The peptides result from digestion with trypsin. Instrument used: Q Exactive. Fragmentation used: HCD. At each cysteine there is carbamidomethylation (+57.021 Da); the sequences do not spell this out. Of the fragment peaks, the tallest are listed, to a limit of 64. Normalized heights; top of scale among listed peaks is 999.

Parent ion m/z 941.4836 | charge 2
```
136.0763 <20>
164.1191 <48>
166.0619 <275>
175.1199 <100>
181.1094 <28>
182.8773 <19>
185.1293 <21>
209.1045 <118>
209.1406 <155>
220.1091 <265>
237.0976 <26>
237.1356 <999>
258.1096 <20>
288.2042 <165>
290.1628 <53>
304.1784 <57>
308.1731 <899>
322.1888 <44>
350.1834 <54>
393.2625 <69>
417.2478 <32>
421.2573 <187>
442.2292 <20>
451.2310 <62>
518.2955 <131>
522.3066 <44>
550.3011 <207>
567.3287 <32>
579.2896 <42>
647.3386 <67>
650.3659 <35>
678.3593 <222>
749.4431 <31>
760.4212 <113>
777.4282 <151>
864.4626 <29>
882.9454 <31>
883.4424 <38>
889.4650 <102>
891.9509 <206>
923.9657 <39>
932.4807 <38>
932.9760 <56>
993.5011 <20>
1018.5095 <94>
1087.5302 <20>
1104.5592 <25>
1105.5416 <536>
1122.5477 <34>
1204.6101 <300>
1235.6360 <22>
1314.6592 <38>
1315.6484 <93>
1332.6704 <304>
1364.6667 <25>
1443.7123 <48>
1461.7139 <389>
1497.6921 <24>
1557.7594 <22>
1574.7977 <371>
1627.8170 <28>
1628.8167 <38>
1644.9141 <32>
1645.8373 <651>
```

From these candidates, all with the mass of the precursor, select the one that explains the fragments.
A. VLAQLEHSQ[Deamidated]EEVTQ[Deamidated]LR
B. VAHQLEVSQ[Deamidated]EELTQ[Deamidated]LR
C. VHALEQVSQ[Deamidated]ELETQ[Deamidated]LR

C - VHALEQVSQ[Deamidated]ELETQ[Deamidated]LR.

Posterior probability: 99%
Peaks accounted for: y1 = 175.1199, y2 = 288.2042, y3 = 417.2478, y4 = 518.2955, y5 = 647.3386, y6 = 760.4212, y7 = 889.4650, y8 = 1018.5095, y9 = 1105.5416, y10 = 1204.6101, y11 = 1332.6704, y12 = 1461.7139, y13 = 1574.7977, y14 = 1645.8373, y15^2+ = 891.9509, b2 = 237.1356, b3 = 308.1731, b4 = 421.2573, b5 = 550.3011, b6 = 678.3593, b7 = 777.4282, b8 = 864.4626, b9 = 993.5011, b10 = 1122.5477, b11 = 1235.6360, b12 = 1364.6667, y9-18 = 1087.5302, y11-18 = 1314.6592, y11-17 = 1315.6484, y12-18 = 1443.7123, y13-17 = 1557.7594, y14-18 = 1627.8170, y14-17 = 1628.8167, y15-18^2+ = 882.9454, y15-17^2+ = 883.4424, b3-18 = 290.1628, a2 = 209.1406, a4 = 393.2625, a5 = 522.3066, a6 = 650.3659, precursor-18^2+ = 932.4807, precursor-17^2+ = 932.9760, HA-28 internal = 181.1094, AL internal = 185.1293, HA internal = 209.1045, EQ internal = 258.1096, HAL internal = 322.1888, ALEQ internal = 442.2292, HALE internal = 451.2310